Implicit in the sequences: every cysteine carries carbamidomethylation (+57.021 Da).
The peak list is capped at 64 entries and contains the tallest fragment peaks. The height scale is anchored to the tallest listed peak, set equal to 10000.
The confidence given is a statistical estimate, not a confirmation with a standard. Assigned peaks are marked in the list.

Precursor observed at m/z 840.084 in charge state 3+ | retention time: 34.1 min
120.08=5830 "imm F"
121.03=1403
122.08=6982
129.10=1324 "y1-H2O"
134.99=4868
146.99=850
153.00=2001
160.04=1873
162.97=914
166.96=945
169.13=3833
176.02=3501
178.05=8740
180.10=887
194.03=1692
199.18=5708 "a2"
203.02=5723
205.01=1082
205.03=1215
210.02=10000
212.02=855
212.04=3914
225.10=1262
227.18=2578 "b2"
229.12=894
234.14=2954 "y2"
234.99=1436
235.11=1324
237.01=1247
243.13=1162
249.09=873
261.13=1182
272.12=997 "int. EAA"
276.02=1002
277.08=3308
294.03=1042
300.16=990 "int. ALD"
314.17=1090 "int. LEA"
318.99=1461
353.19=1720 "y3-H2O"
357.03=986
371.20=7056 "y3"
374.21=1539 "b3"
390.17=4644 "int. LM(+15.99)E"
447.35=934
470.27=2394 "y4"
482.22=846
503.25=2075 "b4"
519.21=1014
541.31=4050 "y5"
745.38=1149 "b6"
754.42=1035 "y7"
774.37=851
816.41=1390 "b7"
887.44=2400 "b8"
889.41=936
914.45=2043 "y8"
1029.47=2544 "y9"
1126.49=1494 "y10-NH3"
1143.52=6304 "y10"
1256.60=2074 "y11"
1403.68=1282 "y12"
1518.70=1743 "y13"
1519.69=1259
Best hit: LLM(+15.99)ELEAALDFINDCNVAVHSK (99%)
Chemical formula: C109H176N28O36S2
Intensity explained: 45%
Cleavages seen: 17 of 21
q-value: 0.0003
Observed mass: 2517.230 Da
Order not shown by the fragments: L5-E6, N16-V17, S21-K22

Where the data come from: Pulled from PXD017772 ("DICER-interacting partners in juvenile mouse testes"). Taxonomy: Mus musculus. The sample: material: testis lysate; time: 17-18 days postpartum; treatment: anti-DICER immunoprecipitation; extract: immunoprecipitate, on-bead trypsin digest. The digestion used trypsin. Spectra were acquired by HCD fragmentation; the instrument was Q Exactive HF-X.